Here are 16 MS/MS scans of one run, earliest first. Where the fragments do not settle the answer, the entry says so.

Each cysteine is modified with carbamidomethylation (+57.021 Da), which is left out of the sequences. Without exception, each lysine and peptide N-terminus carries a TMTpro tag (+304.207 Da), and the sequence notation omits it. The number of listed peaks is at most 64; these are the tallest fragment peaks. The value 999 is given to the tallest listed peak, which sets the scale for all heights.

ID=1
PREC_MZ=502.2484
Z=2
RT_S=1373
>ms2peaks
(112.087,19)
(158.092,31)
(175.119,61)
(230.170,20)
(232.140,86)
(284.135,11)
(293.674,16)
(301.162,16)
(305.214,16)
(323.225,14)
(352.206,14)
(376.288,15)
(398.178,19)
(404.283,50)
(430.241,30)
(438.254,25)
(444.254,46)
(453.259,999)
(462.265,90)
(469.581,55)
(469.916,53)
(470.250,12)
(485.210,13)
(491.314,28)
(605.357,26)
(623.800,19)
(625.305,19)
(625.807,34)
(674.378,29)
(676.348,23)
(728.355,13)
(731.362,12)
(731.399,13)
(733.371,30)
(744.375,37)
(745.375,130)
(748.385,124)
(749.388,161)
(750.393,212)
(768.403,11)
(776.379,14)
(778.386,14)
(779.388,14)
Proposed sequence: VSGGS(ph)GR
Probability correct: 99%
Runners-up: none found
Order taken from the database: none
Interpreted peaks:
ion	m/z
p-H3PO4++	453.259
y2+	232.140
y1+	175.119
b1+	404.283
y1-NH3+	158.092
b5-H3PO4+	674.378
b2+	491.314
b4+	605.357
imm. R-NH3	112.087
y3-H3PO4+	301.162
whole tag	305.214
a1+	376.288
b6-H3PO4+	731.399

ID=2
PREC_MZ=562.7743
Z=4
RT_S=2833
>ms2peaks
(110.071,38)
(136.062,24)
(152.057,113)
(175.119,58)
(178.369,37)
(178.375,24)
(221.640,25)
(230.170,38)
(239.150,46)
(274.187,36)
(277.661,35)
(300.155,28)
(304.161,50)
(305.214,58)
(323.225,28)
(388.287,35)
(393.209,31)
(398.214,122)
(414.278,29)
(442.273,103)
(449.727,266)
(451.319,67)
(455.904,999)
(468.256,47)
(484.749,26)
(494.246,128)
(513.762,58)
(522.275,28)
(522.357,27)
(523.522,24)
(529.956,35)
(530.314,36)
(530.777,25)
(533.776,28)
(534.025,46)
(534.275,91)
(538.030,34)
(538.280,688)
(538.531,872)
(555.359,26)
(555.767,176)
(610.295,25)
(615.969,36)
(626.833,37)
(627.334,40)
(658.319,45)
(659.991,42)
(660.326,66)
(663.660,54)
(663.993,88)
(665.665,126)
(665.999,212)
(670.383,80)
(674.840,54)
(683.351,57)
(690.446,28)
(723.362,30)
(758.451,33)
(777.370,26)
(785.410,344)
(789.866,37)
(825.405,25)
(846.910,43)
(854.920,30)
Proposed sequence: HLDDVRPDSQERPGS(ph)R
Probability correct: 90%
Runners-up: HLDDVRPDS(ph)QERPGSR (10%)
Order taken from the database: V5-D8, S9-S15
Interpreted peaks (first sequence):
ion	m/z
p-H3PO4++++ iso1	538.531
p-H3PO4++++	538.280
b4+	785.410
y8-H3PO4++	449.727
y10-H3PO4++	555.767
y4-H3PO4+	398.214
b1+	442.273
b3+	670.383
y1+	175.119
whole tag	305.214
DVRP internal	468.256
b8++ iso1	627.334
imm. H	110.071
b8++	626.833
y5-H3PO4++	277.661
b4++	393.209
y15-H3PO4++	854.920
a1+	414.278
b2+	555.359
b1++	221.640

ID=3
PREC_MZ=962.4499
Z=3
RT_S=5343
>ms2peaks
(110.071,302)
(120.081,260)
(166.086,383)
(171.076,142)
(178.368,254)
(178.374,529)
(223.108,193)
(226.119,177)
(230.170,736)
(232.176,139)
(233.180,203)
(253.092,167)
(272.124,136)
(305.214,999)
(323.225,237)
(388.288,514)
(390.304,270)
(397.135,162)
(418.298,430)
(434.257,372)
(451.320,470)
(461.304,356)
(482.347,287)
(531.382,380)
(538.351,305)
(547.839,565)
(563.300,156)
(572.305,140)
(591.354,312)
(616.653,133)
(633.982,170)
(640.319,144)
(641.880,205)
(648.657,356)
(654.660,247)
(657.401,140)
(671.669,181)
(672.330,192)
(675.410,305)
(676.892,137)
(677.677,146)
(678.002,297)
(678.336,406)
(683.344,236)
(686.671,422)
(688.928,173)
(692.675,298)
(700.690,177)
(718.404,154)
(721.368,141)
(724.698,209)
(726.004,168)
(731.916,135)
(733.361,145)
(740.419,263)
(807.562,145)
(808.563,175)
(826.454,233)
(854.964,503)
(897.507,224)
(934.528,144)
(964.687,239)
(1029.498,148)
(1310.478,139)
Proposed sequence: EIKDSTS(ph)QHDDDNISTTSGF
Probability correct: 60%
Runners-up: EIKDSTSQHDDDNIS(ph)TTSGF (5%); EIKDST(ph)SQHDDDNISTTSGF (5%)
Interpreted peaks (first sequence):
ion	m/z
whole tag	305.214
b4++	547.839
y1+	166.086
b1+	434.257
b5++	591.354
imm. H	110.071
b8-H3PO4++	740.419
imm. F	120.081
b6++	641.880
y2+	223.108

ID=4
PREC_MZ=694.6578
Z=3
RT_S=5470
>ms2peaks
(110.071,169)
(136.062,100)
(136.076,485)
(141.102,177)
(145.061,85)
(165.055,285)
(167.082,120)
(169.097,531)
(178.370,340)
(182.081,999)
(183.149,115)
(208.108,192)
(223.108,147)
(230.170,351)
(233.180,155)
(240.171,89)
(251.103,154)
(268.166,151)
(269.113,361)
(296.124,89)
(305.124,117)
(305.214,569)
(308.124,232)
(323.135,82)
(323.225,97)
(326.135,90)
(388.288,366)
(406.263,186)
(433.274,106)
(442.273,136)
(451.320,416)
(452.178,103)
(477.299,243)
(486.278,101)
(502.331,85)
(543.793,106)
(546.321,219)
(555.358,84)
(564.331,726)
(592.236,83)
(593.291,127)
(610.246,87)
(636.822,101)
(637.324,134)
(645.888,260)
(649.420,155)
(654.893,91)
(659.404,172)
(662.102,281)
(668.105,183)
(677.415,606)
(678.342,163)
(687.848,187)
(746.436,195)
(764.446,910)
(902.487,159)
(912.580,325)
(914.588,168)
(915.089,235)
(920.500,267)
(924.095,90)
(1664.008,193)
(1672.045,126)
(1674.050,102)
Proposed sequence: TASISSS(ph)PSEGTPAVGSY
Probability correct: 70%
Runners-up: TASISS(ph)SPSEGTPAVGSY (20%)
Interpreted peaks (first sequence):
ion	m/z
y1+	182.081
b5+	764.446
b3+	564.331
b4+	677.415
whole tag	305.214
PA internal	169.097
imm. Y	136.076
y2+	269.113
b7-H3PO4+	920.500
b2+	477.299
y3-H2O+	308.124
b3-H2O+	546.321
b5-H2O+	746.436
b1+	406.263
PA-CO internal	141.102
b4-H2O+	659.404
a4+	649.420
y2-H2O+	251.103
PAV internal	268.166
y6+	593.291
y3+	326.135
GS internal	145.061

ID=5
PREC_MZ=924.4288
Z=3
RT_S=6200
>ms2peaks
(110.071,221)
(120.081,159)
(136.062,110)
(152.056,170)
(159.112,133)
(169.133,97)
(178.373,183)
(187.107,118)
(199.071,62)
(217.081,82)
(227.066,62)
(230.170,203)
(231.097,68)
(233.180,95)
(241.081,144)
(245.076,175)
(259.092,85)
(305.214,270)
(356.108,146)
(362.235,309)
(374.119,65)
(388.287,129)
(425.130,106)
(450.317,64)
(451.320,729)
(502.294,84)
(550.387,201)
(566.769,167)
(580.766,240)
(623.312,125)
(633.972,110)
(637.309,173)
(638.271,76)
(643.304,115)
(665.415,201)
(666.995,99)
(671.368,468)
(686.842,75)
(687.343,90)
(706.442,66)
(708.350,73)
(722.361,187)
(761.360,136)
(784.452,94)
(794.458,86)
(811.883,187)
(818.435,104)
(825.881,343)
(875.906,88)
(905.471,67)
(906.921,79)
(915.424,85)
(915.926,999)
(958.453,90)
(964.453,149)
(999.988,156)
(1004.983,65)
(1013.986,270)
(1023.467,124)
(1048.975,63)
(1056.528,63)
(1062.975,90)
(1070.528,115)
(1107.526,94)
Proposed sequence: GPPDFSSDEEREPT(ph)PVLGSGASVG
Probability correct: 90%
Runners-up: none found
Order taken from the database: P2-D4, S7-D8, E9-R11, P13-V16, L17-G24
Interpreted peaks:
ion	m/z
b14-H3PO4++	915.926
b4+	671.368
b12++	825.881
b1+	362.235
whole tag	305.214
b16-H3PO4++	1013.986
imm. F	120.081
b15-H3PO4++	964.453
DEE-H2O internal	356.108
b11++	761.360
b17-H3PO4++	1070.528
b5+	818.435
b8+	1107.526
b16++	1062.975
b6+	905.471
DEE internal	374.119

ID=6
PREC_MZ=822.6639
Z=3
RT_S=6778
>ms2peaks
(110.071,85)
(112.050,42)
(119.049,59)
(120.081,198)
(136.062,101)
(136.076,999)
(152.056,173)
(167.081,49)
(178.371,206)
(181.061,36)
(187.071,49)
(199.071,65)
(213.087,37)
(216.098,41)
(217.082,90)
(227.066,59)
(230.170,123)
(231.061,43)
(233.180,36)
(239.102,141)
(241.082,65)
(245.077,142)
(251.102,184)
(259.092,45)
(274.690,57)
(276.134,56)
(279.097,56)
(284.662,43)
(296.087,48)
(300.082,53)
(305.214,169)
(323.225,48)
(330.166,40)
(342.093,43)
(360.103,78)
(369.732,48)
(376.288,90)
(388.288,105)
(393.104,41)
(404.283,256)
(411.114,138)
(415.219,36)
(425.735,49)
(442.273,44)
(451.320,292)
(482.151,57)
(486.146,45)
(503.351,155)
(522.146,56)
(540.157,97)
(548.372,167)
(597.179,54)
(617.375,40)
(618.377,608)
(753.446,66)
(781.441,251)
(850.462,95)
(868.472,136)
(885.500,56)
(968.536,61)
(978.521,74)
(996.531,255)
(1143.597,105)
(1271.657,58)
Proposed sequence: VVDYSQFQES(ph)DDADEDYG
Probability correct: 98%
Runners-up: none found
Order taken from the database: E9-D16, Y17-G18
Interpreted peaks:
ion	m/z
imm. Y	136.076
b3+	618.377
b1+	404.283
b6+	996.531
b4+	781.441
imm. F	120.081
YS internal	251.102
whole tag	305.214
b2+	503.351
DE internal	245.077
y2+	239.102
b5+	868.472
b7+	1143.597
b5-H2O+	850.462
a1+	376.288
DE-CO internal	217.082
DED internal	360.103
b6-H2O+	978.521
a4+	753.446
a6+	968.536
DE-H2O internal	227.066
b8+	1271.657
DY internal	279.097
QF internal	276.134
DA internal	187.071
DED-H2O internal	342.093
DD internal	231.061
SQ internal	216.098

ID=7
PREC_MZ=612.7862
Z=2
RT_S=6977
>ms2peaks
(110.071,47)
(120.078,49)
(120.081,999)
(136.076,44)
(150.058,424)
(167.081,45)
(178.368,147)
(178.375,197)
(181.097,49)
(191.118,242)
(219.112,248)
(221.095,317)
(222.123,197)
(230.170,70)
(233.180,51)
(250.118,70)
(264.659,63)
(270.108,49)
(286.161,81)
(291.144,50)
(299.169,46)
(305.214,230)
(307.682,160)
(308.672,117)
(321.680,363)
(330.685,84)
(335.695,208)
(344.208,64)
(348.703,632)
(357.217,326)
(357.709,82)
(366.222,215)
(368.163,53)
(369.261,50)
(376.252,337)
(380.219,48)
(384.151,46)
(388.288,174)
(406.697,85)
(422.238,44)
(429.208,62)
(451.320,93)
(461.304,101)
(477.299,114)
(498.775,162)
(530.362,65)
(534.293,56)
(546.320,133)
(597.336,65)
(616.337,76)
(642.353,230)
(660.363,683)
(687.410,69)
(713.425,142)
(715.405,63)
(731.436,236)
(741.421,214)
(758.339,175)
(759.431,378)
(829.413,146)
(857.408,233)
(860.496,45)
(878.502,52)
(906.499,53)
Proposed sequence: ATS(ph)NVFAM
Probability correct: 98%
Runners-up: none found
Order taken from the database: S3-N4
Interpreted peaks:
ion	m/z
imm. F	120.081
b4-H3PO4+	660.363
y1+	150.058
b5-H3PO4+	759.431
b1+	376.252
y2+	221.095
b5+	857.408
whole tag	305.214
b4+	758.339
a5+	829.413
b3-H3PO4+	546.320
b2+	477.299
b6-H3PO4+	906.499
y3+	368.163

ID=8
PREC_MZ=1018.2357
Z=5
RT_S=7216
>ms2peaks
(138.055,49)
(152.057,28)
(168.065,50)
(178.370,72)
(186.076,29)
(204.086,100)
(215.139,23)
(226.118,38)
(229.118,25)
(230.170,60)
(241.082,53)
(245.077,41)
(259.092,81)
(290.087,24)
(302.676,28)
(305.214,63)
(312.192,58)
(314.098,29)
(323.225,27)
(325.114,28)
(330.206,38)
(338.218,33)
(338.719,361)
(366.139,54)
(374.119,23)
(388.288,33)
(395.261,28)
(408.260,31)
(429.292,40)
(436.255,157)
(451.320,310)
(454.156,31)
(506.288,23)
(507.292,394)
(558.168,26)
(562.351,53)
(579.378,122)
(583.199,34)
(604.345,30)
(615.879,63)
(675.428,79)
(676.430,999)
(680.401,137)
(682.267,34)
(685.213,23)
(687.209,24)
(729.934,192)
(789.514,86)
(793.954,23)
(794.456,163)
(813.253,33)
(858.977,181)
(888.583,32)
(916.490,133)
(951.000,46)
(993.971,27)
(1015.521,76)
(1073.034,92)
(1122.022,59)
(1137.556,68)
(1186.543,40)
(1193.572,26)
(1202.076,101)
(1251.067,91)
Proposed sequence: MAPPPKEVEEDS(ph)EDEEMSEDEDDS(ph)S(ph)GEEEVVIPQK
Probability correct: 40%
Runners-up: MAPPPKEVEEDS(ph)EDEEMS(ph)EDEDDS(ph)SGEEEVVIPQK (30%); MAPPPKEVEEDS(ph)EDEEMS(ph)EDEDDSS(ph)GEEEVVIPQK (30%)
Interpreted peaks (first sequence):
ion	m/z
y3+	676.430
b2+	507.292
y3++	338.719
y1+	451.320
b8++	729.934
b10++	858.977
b9++	794.456
b1+	436.255
b7++	680.401
b11++	916.490
y2+	579.378
b16-H3PO4++	1202.076
b14-H3PO4++	1073.034
b16++	1251.067
y4+	789.514
EE internal	259.092
b13-H3PO4++	1015.521
b15-H3PO4++	1137.556
whole tag	305.214
b6++	615.879
b14++	1122.022
y2-NH3+	562.351
EE-H2O internal	241.082
b12-H3PO4++	951.000
ED internal	245.077
b15++	1186.543
PQ internal	226.118
y3-NH3++	330.206
y5+	888.583
a1+	408.260
b3+	604.345
y4++	395.261
EV internal	229.118
EED internal	374.119

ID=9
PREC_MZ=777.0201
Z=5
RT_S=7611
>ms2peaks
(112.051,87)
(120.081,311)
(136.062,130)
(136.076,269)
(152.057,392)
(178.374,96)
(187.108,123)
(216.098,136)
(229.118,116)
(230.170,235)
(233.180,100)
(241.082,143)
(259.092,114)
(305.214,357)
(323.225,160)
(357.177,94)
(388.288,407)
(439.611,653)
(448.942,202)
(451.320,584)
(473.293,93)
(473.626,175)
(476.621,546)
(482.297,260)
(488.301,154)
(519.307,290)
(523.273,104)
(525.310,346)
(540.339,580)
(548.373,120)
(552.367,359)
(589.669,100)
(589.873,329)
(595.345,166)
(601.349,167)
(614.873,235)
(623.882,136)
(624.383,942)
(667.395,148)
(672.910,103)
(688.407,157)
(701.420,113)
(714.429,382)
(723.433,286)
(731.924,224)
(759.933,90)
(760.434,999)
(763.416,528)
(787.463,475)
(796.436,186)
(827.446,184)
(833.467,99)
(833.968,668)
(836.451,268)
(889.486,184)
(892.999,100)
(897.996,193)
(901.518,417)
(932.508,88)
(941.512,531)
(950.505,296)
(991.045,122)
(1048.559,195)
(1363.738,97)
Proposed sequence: KLGGDVS(ph)PTQIDVSQFGSFKEDTK via the M+1 peak
Probability correct: 99%
Runners-up: none found
Order taken from the database: K1-D5, S7-Q10
Interpreted peaks:
ion	m/z
y8++	760.434
b7-H3PO4++	624.383
y9++	833.968
y1+	451.320
b5++	540.339
y11++	941.512
b9-H2O++	763.416
b10-H3PO4++	787.463
b12-H3PO4++	901.518
y2+	552.367
whole tag	305.214
b6++	589.873
imm. F	120.081
b12++	950.505
b9-H3PO4++	723.433
b10++	836.451
y5++	614.873
y7++	731.924
y13++	1048.559
y10++	897.996
y4+	796.436
y10-NH3++	889.486
b10-H2O++	827.446
y6++	688.407
y3+	667.395
SQ internal	216.098
VS internal	187.108
y12++	991.045
ID internal	229.118
b8-H3PO4++	672.910
b11++	892.999
QID internal	357.177
y11-H2O++	932.508

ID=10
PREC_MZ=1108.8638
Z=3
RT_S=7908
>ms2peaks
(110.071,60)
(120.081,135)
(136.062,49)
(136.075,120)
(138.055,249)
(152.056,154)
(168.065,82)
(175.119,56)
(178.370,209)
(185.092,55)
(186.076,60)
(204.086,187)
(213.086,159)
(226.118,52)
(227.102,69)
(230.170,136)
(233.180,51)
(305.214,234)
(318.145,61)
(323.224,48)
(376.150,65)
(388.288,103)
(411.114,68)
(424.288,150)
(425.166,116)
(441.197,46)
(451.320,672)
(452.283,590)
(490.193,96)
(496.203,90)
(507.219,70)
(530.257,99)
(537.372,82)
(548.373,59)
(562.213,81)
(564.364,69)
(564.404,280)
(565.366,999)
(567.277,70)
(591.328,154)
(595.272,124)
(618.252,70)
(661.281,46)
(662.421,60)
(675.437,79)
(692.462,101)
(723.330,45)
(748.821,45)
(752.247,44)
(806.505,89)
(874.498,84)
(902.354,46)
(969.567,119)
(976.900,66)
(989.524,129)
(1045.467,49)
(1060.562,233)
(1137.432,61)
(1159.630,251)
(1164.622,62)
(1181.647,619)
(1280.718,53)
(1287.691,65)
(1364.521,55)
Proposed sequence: FLPPDDAVQSDDDS(ph)GTVPDYNQLK
Probability correct: 45%
Runners-up: FLPPDDAVQS(ph)DDDSGTVPDYNQLK (40%); FLPPDDAVQSDDDSGT(ph)VPDYNQLK (10%)
Interpreted peaks (first sequence):
ion	m/z
b2+	565.366
y1+	451.320
y7+	1181.647
b1+	452.283
y2+	564.404
b8+	1159.630
whole tag	305.214
b7+	1060.562
PD internal	213.086
y7++	591.328
a1+	424.288
imm. F	120.081
b6+	989.524
PPDDAV internal	595.272
imm. Y	136.075
y5+	969.567
PPDD internal	425.166
y3+	692.462
PDYN internal	490.193
PPDDA internal	496.203
y4+	806.505
b5+	874.498
a2+	537.372
y3-NH3+	675.437
PDYNQ internal	618.252
PDY internal	376.150
b9+	1287.691
y7-NH3+	1164.622
b3+	662.421
PD-CO internal	185.092
y8+	1280.718

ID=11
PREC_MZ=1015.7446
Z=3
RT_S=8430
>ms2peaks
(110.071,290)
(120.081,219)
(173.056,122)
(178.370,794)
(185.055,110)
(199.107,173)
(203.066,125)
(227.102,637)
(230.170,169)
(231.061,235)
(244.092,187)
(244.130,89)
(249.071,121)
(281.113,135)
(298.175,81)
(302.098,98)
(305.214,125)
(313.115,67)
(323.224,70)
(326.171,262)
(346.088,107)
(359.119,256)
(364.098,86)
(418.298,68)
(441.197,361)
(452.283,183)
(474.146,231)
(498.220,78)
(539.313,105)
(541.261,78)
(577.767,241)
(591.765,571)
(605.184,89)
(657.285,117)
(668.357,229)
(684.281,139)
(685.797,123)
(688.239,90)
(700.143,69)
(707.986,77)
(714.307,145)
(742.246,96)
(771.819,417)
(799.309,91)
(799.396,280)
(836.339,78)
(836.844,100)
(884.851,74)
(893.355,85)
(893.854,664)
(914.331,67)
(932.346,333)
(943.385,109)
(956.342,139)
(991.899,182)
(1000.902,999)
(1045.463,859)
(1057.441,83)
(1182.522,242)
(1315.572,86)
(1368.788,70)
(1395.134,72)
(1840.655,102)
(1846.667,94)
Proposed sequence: FSEMMDHMGGDEDVDLPEVDGADDD
Probability correct: 99%
Runners-up: none found
Order taken from the database: M5-D6, P17-A22
Interpreted peaks:
ion	m/z
b15++	1000.902
b6+	1045.463
b13++	893.854
PE internal	227.102
b7++	591.765
b11++	771.819
PEVD internal	441.197
y9+	932.346
imm. H	110.071
b4+	799.396
DLP internal	326.171
GGDE internal	359.119
b7+	1182.522
y2-H2O+	231.061
y5-H2O+	474.146
b3+	668.357
imm. F	120.081
DGA internal	244.092
b1+	452.283
b15-H2O++	991.899
PE-CO internal	199.107
b10++	714.307
whole tag	305.214
b9++	685.797
GD internal	173.056
y2+	249.071
b8++	657.285
b14++	943.385
y3-H2O+	346.088
b2+	539.313
b12++ iso1	836.844
GDE internal	302.098
y7-H2O+	688.239
y3+	364.098
b16++	1057.441
PEVDG internal	498.220
b12++	836.339
b13-H2O++	884.851
y9-H2O+	914.331

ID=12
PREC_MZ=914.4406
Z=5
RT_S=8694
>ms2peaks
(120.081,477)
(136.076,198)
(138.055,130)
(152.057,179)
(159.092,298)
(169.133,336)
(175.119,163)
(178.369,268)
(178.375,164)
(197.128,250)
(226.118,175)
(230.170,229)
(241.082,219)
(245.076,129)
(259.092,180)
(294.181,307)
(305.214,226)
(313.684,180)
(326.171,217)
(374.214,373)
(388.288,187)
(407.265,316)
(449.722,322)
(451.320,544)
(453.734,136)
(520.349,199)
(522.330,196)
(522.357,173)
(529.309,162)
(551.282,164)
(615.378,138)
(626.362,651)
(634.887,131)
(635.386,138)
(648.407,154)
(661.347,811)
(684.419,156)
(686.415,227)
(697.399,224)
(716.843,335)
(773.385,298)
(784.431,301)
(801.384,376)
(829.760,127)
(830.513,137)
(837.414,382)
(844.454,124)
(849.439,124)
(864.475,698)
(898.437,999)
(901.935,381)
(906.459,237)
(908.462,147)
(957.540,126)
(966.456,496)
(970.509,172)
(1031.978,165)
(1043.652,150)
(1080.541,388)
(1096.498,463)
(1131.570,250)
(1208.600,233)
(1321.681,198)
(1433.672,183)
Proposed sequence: EASS(ph)PPTHIQLQEEMEPVEGPAPPVLIQLS(ph)PPNTDAGAR via the M+1 peak
Probability correct: 65%
Runners-up: EAS(ph)SPPTHIQLQEEMEPVEGPAPPVLIQLS(ph)PPNTDAGAR via the M+1 peak (25%)
Interpreted peaks (first sequence):
ion	m/z
y9+	898.437
b4-H3PO4+	661.347
y17-H3PO4++	864.475
b14++	966.456
b16++	1096.498
y11-H3PO4+	1080.541
b12++	837.414
b13++	901.935
y8+	801.384
y4+	374.214
PV-CO internal	169.133
b10++	716.843
y9++	449.722
PPVL internal	407.265
PPV internal	294.181
b11++	773.385
y22-NH3++	1131.570
PV internal	197.128
y12-H3PO4+	1208.600
whole tag	305.214
EE-H2O internal	241.082
EPV internal	326.171
PPVLI internal	520.349
y13-H3PO4+	1321.681
EE internal	259.092
GPA internal	226.118
b15++	1031.978
PVEGPA internal	551.282
y1+	175.119
PPVLIQ internal	648.407

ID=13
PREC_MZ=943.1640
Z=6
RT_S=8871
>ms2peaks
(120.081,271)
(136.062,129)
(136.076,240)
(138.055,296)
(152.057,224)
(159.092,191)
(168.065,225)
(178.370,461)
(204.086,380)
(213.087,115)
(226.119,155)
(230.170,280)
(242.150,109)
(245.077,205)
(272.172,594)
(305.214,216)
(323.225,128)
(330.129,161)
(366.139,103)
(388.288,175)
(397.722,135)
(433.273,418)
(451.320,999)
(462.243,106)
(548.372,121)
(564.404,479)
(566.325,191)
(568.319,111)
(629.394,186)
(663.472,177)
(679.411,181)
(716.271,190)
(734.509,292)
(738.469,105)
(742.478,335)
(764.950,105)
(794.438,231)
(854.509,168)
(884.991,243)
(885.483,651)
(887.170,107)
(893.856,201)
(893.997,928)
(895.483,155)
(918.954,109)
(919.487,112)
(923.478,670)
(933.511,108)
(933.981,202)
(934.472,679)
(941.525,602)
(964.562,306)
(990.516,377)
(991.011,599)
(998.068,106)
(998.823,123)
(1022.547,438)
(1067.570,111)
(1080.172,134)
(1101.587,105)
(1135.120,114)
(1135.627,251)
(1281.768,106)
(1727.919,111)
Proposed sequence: FNIDEVLQEWEAEHGKDETN(deam)GPANQKPVKS(ph)PESSIK via the M+1 peak
Probability correct: 65%
Runners-up: FNIDEVLQEWEAEHGKDETNGPAN(deam)QKPVKS(ph)PESSIK via the M+1 peak (15%)
Interpreted peaks (first sequence):
ion	m/z
y1+	451.320
b5+	923.478
y2+	564.404
b6+	1022.547
y6+	964.562
imm. F	120.081
b7+	1135.627
b4+	794.438
whole tag	305.214
imm. W	159.092
b2+	566.325
b3+	679.411
EAE internal	330.129
GPA internal	226.119
a5+	895.483
b20+++	998.823
y16+++	887.170
y4+	738.469

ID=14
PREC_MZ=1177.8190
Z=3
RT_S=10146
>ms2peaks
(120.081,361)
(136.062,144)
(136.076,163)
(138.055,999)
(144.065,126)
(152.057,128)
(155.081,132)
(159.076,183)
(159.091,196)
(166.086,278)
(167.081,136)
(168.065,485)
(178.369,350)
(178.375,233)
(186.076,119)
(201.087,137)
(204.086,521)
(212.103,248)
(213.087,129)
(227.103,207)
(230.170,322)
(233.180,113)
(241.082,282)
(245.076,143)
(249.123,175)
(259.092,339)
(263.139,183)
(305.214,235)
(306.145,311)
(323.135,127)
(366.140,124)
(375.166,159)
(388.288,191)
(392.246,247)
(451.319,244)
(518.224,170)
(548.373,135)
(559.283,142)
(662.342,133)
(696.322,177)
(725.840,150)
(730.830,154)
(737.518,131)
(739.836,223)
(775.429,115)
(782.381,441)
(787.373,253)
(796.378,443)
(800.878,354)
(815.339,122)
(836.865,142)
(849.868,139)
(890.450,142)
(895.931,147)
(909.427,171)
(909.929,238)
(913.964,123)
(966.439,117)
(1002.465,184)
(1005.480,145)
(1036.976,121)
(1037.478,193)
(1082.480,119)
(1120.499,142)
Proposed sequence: SGSGS(ph)IDDDRDSLPEWCLEDAEEEMGTF
Probability correct: 60%
Runners-up: SGS(ph)GSIDDDRDSLPEWCLEDAEEEMGTF (25%)
Interpreted peaks (first sequence):
ion	m/z
b13-H3PO4++	796.378
imm. F	120.081
y3-H2O+	306.145
y1+	166.086
b1+	392.246
b15-H3PO4++ iso1	909.929
whole tag	305.214
b12-H3PO4++	739.836
imm. W	159.091
b16-H3PO4++	1002.465
b11-H3PO4++	696.322
y2-H2O+	249.123
b15-H3PO4++	909.427
b8-H3PO4+	1005.480
b7-H3PO4+	890.450
b9-H3PO4+	1120.499
b13-NH3++	836.865
b5-H3PO4+	662.342
PEWCLE internal	815.339
b17-H3PO4++	1082.480
b6-H3PO4+	775.429

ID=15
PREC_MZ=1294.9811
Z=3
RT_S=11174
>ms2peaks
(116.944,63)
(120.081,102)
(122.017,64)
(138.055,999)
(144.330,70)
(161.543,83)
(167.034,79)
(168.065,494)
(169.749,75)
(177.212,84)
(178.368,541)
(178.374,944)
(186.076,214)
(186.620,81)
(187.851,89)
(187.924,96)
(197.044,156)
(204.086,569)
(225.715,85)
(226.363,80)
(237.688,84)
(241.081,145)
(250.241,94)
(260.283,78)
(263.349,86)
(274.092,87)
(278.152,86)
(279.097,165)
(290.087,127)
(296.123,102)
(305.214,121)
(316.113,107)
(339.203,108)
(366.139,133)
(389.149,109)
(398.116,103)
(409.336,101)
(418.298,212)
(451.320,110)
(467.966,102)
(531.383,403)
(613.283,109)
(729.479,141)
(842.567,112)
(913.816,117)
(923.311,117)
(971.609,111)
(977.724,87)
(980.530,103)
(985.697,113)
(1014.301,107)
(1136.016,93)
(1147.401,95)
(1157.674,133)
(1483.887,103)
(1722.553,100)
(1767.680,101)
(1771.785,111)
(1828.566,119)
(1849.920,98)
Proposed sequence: IIPTLEEGLQLPS(ph)PTATSQLPLESDAVECLNY
Probability correct: 35%
Runners-up: IIPTLEEGLQLPSPTATS(ph)QLPLESDAVECLNY (10%); IIPTLEEGLQLPSPTATSQLPLES(ph)DAVECLNY (5%)
Interpreted peaks (first sequence):
ion	m/z
b2+	531.383
b1+	418.298
y2-NH3+	279.097
b4+	729.479
b8+	1157.674
whole tag	305.214
b5+	842.567
b6+	971.609
y2+	296.123

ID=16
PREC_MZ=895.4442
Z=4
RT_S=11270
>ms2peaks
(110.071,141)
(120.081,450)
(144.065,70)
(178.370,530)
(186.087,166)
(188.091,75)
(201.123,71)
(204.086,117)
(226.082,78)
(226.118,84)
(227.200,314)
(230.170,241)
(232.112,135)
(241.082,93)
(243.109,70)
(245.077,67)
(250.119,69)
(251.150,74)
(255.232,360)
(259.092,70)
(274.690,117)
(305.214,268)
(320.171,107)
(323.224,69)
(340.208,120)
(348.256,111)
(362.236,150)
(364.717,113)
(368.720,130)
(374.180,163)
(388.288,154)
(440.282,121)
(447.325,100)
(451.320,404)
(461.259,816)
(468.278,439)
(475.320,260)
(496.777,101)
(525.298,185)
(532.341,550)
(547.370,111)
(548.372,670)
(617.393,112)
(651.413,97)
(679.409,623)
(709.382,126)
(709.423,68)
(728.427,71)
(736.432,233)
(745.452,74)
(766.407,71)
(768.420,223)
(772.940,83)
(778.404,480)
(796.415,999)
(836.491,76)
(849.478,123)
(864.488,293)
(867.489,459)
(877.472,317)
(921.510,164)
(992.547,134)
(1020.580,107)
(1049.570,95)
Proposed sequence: GIGFGQGAGCLSTDTGEHLGLQFQQS(ph)PK
Probability correct: 99%
Runners-up: none found
Order taken from the database: C10-S26
Interpreted peaks:
ion	m/z
y2+	548.372
b4+	679.409
b3+	532.341
imm. F	120.081
y1+	451.320
b6+	864.488
whole tag	305.214
b2+	475.320
b5+	736.432
GAG internal	186.087
b7+	921.510
b1+	362.236
imm. H	110.071
b8+	992.547
y2++	274.690
y3-H3PO4+	617.393
y6-H3PO4+	1020.580
a2+	447.325
a4+	651.413
b9+	1049.570
a6+	836.491
y4-H3PO4+	745.452
GQG internal	243.109

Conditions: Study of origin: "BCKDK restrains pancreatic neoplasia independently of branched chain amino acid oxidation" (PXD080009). In terms of species, the sample is from Mus musculus. Sample conditions: material: pancreas tissue; extract: phosphopeptide enrichment (Fe-NTA). Peptides were generated by digestion with trypsin. The measurements used Orbitrap Fusion Lumos as the mass spectrometer and HCD for fragmentation.